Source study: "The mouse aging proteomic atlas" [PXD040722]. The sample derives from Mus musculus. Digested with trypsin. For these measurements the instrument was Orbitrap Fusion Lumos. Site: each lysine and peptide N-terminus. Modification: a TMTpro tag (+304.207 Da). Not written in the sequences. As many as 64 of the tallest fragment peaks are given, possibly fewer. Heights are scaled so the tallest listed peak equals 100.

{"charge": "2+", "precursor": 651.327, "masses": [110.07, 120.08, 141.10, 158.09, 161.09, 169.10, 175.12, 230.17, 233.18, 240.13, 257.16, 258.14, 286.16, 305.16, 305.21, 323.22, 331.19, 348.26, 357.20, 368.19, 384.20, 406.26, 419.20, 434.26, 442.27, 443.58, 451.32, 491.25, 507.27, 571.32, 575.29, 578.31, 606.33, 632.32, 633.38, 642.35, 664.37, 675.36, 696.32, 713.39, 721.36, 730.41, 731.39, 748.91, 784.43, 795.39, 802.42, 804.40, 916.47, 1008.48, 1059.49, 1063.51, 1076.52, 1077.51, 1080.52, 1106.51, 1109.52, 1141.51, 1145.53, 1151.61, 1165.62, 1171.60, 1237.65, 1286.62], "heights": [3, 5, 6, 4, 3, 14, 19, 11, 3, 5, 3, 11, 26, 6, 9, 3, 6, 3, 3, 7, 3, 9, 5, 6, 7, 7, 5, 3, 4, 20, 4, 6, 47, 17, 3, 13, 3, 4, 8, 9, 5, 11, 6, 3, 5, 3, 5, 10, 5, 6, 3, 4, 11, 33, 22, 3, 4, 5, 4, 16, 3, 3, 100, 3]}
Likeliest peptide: EM[+15.9949]DVANFR
Estimated confidence: 0.99
Modifications: oxidation on M2 | Monoisotopic mass: 1300.6406 Da | Source protein: Paladin (Pald1, P70261) | Protein positions: 503-510 | Organism: Mus musculus | Order not shown by the fragments: A5-F7
Peaks accounted for: y(1) at 175.12, y(4) at 507.27, y(5) at 606.33, y(6) at 721.36, b(1) at 434.26, b(3) at 696.32, b(4) at 795.39, y(1)-NH3 at 158.09, y(2)-NH3 at 305.16, y(3)-NH3 at 419.20, y(7)-CH4SO at 804.40, b(3)-CH4SO at 632.32, b(4)-CH4SO at 731.39, b(5)-CH4SO at 802.42, b(6)-CH4SO at 916.47, b(7)-H2O at 1109.52, a(1) at 406.26, Imm-F at 120.08, whole tag at 305.21